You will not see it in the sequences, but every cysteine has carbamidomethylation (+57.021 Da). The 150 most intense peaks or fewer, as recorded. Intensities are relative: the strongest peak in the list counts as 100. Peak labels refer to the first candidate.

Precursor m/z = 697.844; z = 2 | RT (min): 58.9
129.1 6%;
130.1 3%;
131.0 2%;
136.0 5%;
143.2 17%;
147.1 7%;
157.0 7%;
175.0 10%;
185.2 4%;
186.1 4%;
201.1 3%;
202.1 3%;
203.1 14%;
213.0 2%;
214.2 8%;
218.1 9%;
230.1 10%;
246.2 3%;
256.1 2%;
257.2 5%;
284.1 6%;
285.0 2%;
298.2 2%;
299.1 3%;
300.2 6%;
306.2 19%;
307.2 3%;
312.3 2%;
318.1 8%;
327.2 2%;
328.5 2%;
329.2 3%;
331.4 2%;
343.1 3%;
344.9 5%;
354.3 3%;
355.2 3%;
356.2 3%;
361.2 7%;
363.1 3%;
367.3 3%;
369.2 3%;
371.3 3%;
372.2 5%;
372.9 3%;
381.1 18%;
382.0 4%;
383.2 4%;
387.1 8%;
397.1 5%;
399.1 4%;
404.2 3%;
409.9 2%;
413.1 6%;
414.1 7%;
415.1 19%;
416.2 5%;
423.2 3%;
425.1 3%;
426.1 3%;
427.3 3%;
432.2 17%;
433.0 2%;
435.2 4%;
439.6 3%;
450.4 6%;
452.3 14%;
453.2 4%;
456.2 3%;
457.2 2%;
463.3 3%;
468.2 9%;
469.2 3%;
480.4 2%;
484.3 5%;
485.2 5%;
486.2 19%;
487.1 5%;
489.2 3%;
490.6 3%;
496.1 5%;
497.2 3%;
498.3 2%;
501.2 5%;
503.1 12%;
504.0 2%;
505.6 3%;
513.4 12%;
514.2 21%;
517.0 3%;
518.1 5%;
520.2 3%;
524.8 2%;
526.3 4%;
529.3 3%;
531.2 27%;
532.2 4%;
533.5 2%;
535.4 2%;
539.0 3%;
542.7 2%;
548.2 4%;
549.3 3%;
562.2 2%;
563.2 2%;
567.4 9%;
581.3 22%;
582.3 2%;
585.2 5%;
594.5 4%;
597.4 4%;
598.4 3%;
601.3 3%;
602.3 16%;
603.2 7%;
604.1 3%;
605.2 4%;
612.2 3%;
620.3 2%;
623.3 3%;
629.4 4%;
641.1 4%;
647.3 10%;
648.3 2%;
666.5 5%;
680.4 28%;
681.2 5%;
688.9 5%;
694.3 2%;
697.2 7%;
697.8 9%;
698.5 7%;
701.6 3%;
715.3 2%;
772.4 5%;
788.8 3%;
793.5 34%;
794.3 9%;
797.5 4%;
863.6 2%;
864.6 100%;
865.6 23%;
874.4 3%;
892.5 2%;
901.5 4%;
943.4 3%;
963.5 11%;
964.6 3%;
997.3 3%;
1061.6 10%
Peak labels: 864.6 is y8, 793.5 is y7, 680.4 is y6, 531.2 is b5, 865.6 is y8 M+1, 581.3 is y5, 514.2 is b5-NH3, 415.1 is b4-NH3, 381.1 is y3, 432.2 is b4, 602.3 is b6, 203.1 is b2, 452.3 is y4, 513.4 is b5-H2O, 503.1 is a5, 963.5 is y9, 175.0 is a2, 218.1 is y2, 794.3 is y7 M+1, 318.1 is b3, 414.1 is b4-H2O, 603.2 is b6 M+1, 147.1 is y1, 300.2 is b3-H2O, 681.2 is y6 M+1, 416.2 is b4-NH3 M+1, 532.2 is b5 M+1, 453.2 is y4 M+1, 185.2 is b2-H2O, 382.0 is y3 M+1, 964.6 is y9 M+1, 404.2 is a4, 943.4 is b9, 715.3 is b7, 433.0 is b4 M+1, 582.3 is y5 M+1
Peptide call: SDDNVALVEAYAK
Match confidence: confident
Modified residues: none
Molecular formula: C60H95N15O23
Backbone bonds with an ion: 11 of 12
Stretches of unproven order: S1-D2

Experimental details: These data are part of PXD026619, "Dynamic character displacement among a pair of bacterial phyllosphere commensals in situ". Species listed for the study: Rhizobium sp. Leaf68 and Sphingomonas sp. Leaf257. Two leaf commensal bacteria, Sphingomonas Leaf257 and Rhizobium Leaf68, were recovered from Arabidopsis phyllosphere after mono- or co-colonization and their proteomes compared. Growth on agar served as a reference to in planta conditions. The aim was to test whether co-occurrence shifts proteome allocation. The sample was digested using trypsin. Data were collected with HCD fragmentation on Orbitrap Fusion. Low-resolution MS/MS; allow 0.5 m/z on fragment masses.